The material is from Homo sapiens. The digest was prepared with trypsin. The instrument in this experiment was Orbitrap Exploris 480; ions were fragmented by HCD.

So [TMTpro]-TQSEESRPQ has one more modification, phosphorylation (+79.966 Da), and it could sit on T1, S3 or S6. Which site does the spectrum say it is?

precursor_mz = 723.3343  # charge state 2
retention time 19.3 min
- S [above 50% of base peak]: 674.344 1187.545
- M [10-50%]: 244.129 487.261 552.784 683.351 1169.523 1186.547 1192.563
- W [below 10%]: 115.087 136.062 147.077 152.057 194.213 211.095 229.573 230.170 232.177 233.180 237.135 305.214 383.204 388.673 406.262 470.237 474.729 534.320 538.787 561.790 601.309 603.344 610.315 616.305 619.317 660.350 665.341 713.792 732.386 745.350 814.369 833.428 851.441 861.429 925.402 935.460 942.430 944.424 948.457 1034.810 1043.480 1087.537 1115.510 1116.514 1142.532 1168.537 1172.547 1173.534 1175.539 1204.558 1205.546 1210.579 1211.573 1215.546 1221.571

[TMTpro]-TQS[Phospho]EESRPQ, modified at S3. The fragment evidence, b1 at 406.262 and b2 at 534.320, agrees with S3 but not with T1. The observation of y4 at 487.261, y5 at 616.305 and y6 at 745.350 is consistent with S3 and inconsistent with S6.

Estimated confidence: 0.99
Identified fragments:
m/z 147.077: y1
m/z 244.129: y2
m/z 305.214: whole tag
m/z 383.204: y3-NH3
m/z 406.262: b1
m/z 470.237: y4-NH3
m/z 487.261: y4
m/z 534.320: b2
m/z 552.784: b7-H3PO4^2
m/z 601.309: b8-H3PO4^2
m/z 603.344: b3-H3PO4
m/z 616.305: y5
m/z 674.344: parent-H3PO4^2
m/z 732.386: b4-H3PO4
m/z 745.350: y6
m/z 814.369: y7-H3PO4
m/z 861.429: b5-H3PO4
m/z 942.430: y8-H3PO4
m/z 948.457: b6-H3PO4